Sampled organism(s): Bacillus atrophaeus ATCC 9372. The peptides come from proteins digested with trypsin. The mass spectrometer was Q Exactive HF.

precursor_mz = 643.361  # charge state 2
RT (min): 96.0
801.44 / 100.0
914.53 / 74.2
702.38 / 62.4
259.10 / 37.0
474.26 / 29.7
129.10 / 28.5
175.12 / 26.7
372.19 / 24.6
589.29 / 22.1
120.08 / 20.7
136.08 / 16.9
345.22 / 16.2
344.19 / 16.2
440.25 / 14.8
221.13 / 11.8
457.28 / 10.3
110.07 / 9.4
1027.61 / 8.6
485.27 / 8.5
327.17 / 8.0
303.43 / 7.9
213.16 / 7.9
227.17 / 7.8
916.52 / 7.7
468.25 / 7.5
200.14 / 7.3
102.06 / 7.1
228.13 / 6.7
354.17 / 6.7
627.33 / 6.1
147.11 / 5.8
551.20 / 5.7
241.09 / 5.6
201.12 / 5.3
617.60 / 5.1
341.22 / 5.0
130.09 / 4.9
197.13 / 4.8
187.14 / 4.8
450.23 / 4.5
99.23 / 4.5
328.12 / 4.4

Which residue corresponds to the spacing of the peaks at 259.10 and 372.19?
The step is 113.09; leucine or isoleucine (L/I) has residue mass 113.08 and matches it.

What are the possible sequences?
1) GSNLLVLDEGIR (confidence 99%)

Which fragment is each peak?
102.06  E immonium
175.12  y1
200.14  NL-CO internal
213.16  LV internal
227.17  LL internal
228.13  NL internal
241.09  b3-H2O
259.10  b3
341.22  NLL internal
344.19  a4
345.22  y3
354.17  b4-H2O
372.19  b4
457.28  a5
468.25  b5-NH3
474.26  y4
485.27  b5
589.29  y5
702.38  y6
801.44  y7
914.53  y8
1027.61  y9

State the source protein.
UDP-N-acetylenolpyruvoylglucosamine reductase (murB, A0ABM5LWC3), residues 66 to 77.

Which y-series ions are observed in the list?
y1, y3, y4, y5, y6, y7, y8 and y9.